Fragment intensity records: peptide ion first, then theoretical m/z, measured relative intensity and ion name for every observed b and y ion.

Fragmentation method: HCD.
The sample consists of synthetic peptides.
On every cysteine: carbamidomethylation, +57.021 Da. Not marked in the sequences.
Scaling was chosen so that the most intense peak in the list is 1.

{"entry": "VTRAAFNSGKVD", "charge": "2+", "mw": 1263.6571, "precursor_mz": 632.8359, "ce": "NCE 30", "ions": [[201.12, 0.02, "b2"], [233.11, 0.06, "y2"], [357.22, 0.04, "b3"], [361.21, 0.05, "y3"], [418.23, 0.03, "y4"], [499.30, 0.07, "b5"], [505.26, 0.03, "y5"], [516.78, 0.21, "b10 2+"], [566.32, 1.00, "b11 2+"], [619.30, 0.03, "y6"], [646.37, 0.09, "b6"], [760.41, 0.18, "b7"], [847.44, 0.21, "b8"], [904.46, 0.56, "b9"], [1032.56, 0.19, "b10"]]}

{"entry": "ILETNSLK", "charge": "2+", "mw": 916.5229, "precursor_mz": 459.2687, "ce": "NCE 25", "ions": [[147.11, 0.01, "y1"], [227.18, 0.27, "b2"], [347.23, 0.01, "y3"], [356.22, 0.02, "b3"], [402.73, 0.04, "y7 2+"], [461.27, 0.02, "y4"], [562.32, 0.14, "y5"], [691.36, 1.00, "y6"], [804.45, 0.42, "y7"]]}

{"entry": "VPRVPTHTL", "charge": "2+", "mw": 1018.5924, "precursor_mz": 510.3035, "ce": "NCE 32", "ions": [[132.10, 0.21, "y1"], [197.13, 0.02, "b2"], [233.15, 0.37, "y2"], [353.23, 0.14, "b3"], [370.21, 0.11, "y3"], [394.23, 0.64, "b7 2+"], [444.76, 1.00, "b8 2+"], [452.30, 0.10, "b4"], [460.77, 0.22, "y8 2+"], [471.26, 0.02, "y4"], [549.35, 0.04, "b5"], [568.31, 0.05, "y5"], [650.40, 0.90, "b6"], [667.38, 0.02, "y6"], [787.46, 0.41, "b7"], [823.48, 0.03, "y7"], [920.53, 0.15, "y8"]]}

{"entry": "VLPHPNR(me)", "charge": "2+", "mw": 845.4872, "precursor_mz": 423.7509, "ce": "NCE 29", "ions": [[189.13, 0.07, "y1"], [213.16, 0.10, "b2"], [269.15, 0.33, "y4 2+"], [317.67, 0.88, "y5 2+"], [374.22, 0.08, "y6 2+"], [400.23, 1.00, "y3"], [537.29, 0.13, "y4"], [634.34, 0.79, "y5"]]}

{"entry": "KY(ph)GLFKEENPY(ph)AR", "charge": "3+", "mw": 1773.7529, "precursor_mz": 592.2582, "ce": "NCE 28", "ions": [[175.12, 0.03, "y1"], [293.62, 0.18, "y4 2+"], [350.64, 0.03, "y5 2+"], [372.13, 0.02, "b2"], [473.73, 0.15, "b7 2+"], [538.25, 0.27, "b8 2+"], [542.24, 0.07, "b4"], [543.73, 0.06, "y8 2+"], [586.24, 1.00, "y4"], [595.27, 0.23, "b9 2+"], [689.31, 0.28, "b5"], [700.28, 0.25, "y5"], [702.32, 0.06, "y11 2+"], [765.31, 0.04, "b11 2+"], [817.40, 0.10, "b6"], [823.84, 0.17, "y12 2+"], [829.32, 0.12, "y6"], [958.37, 0.09, "y7"], [1086.46, 0.02, "y8"], [1189.53, 0.02, "b9"]]}

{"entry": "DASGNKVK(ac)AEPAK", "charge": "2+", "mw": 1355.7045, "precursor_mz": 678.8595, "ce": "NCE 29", "ions": [[147.11, 0.23, "y1"], [187.07, 0.13, "b2"], [218.15, 0.07, "y2"], [274.10, 0.06, "b3"], [315.20, 1.00, "y3"], [331.12, 0.01, "b4"], [421.72, 0.01, "b8 2+"], [444.25, 0.13, "y4"], [445.17, 0.05, "b5"], [456.78, 0.05, "y8 2+"], [513.80, 0.07, "y9 2+"], [515.28, 0.17, "y5"], [521.76, 0.03, "b10 2+"], [542.31, 0.15, "y10 2+"], [570.29, 0.03, "b11 2+"], [573.26, 0.05, "b6"], [585.83, 0.51, "y11 2+"], [621.35, 0.45, "y12 2+"], [672.33, 0.18, "b7"], [685.39, 0.29, "y6"], [784.46, 0.30, "y7"], [842.44, 0.14, "b8"], [912.55, 0.12, "y8"], [913.47, 0.10, "b9"], [1026.59, 0.06, "y9"], [1042.52, 0.45, "b10"], [1083.62, 0.08, "y10"], [1170.65, 0.06, "y11"], [1210.61, 0.11, "b12"]]}

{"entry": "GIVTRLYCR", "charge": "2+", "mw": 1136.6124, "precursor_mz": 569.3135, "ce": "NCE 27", "ions": [[171.11, 0.64, "b2"], [175.12, 1.00, "y1"], [270.18, 0.36, "b3"], [335.15, 0.16, "y2"], [371.23, 0.11, "b4"], [384.20, 0.07, "y5 2+"], [434.73, 0.09, "y6 2+"], [482.26, 0.04, "b8 2+"], [484.26, 0.19, "y7 2+"], [498.21, 0.29, "y3"], [527.33, 0.26, "b5"], [611.30, 0.59, "y4"], [640.41, 0.20, "b6"], [767.40, 0.04, "y5"], [803.48, 0.29, "b7"], [963.51, 0.45, "b8"]]}

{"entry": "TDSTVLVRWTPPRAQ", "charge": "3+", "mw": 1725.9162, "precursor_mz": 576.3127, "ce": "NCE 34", "ions": [[147.08, 0.05, "y1"], [217.08, 0.29, "b2"], [218.11, 0.01, "y2"], [284.66, 0.03, "y5 2+"], [304.11, 0.03, "b3"], [471.27, 0.05, "y4"], [506.28, 0.04, "y8 2+"], [555.81, 0.12, "y9 2+"], [568.32, 0.23, "y5"], [612.35, 0.41, "y10 2+"], [661.89, 0.35, "y11 2+"], [669.37, 0.04, "y6"], [712.41, 0.28, "y12 2+"], [755.93, 1.00, "y13 2+"], [813.44, 0.25, "y14 2+"], [855.45, 0.06, "y7"]]}

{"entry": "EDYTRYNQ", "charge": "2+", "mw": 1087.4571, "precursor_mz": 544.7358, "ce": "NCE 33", "ions": [[147.08, 0.53, "y1"], [245.08, 0.31, "b2"], [261.12, 0.18, "y2"], [580.28, 0.36, "y4"], [665.29, 0.20, "b5"], [681.33, 0.79, "y5"], [828.35, 0.17, "b6"], [844.39, 1.00, "y6"], [942.40, 0.53, "b7"], [959.42, 0.28, "y7"]]}

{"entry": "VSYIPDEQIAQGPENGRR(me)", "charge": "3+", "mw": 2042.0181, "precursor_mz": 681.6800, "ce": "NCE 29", "ions": [[187.11, 0.02, "b2"], [350.17, 0.09, "b3"], [463.26, 0.02, "b4"], [620.33, 0.02, "y11 2+"], [684.85, 0.10, "y12 2+"], [742.37, 0.03, "y13 2+"], [790.89, 1.00, "y14 2+"], [847.43, 0.08, "y15 2+"], [928.97, 0.11, "y16 2+"], [972.48, 0.08, "y17 2+"]]}

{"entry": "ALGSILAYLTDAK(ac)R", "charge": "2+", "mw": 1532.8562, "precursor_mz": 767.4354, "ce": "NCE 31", "ions": [[175.12, 0.08, "y1"], [185.13, 0.16, "b2"], [242.15, 0.08, "b3"], [329.18, 0.24, "b4"], [345.22, 0.03, "y2"], [416.26, 0.21, "y3"], [442.27, 0.14, "b5"], [531.29, 0.14, "y4"], [555.35, 0.03, "b6"], [626.39, 0.03, "b7"], [632.34, 0.35, "y5"], [745.42, 0.45, "y6"], [789.45, 0.02, "b8"], [908.48, 0.84, "y7"], [979.52, 1.00, "y8"], [1092.60, 0.85, "y9"], [1205.69, 0.15, "y10"], [1292.72, 0.04, "y11"], [1349.74, 0.14, "y12"]]}

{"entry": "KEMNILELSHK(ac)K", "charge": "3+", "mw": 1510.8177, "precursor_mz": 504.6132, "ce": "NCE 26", "ions": [[147.11, 0.05, "y1"], [227.64, 0.05, "y3 2+"], [258.14, 0.02, "b2"], [271.16, 0.11, "y4 2+"], [308.66, 0.03, "b5 2+"], [317.22, 0.17, "y2"], [327.70, 0.24, "y5 2+"], [365.20, 0.10, "b6 2+"], [389.19, 0.03, "b3"], [392.22, 0.11, "y6 2+"], [429.72, 0.06, "b7 2+"], [448.76, 0.16, "y7 2+"], [454.28, 0.24, "y3"], [486.27, 0.01, "b8 2+"], [503.23, 0.23, "b4"], [529.78, 0.02, "b9 2+"], [541.31, 0.65, "y4"], [562.33, 0.06, "y9 2+"], [598.31, 0.03, "b10 2+"], [616.31, 1.00, "b5"], [627.85, 0.28, "y10 2+"], [654.39, 0.55, "y5"], [683.36, 0.21, "b11 2+"], [692.37, 0.54, "y11 2+"], [729.40, 0.21, "b6"], [783.44, 0.79, "y6"], [858.44, 0.31, "b7"], [896.52, 0.20, "y7"], [971.52, 0.04, "b8"], [1009.60, 0.02, "y8"], [1058.56, 0.02, "b9"], [1123.65, 0.02, "y9"]]}

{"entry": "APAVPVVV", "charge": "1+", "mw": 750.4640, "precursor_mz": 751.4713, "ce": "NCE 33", "ions": [[169.10, 0.22, "b2"], [217.15, 0.30, "y2"], [240.13, 0.77, "b3"], [339.20, 0.54, "b4"], [413.28, 1.00, "y4"], [436.26, 0.05, "b5"], [535.32, 0.15, "b6"], [634.39, 0.10, "b7"]]}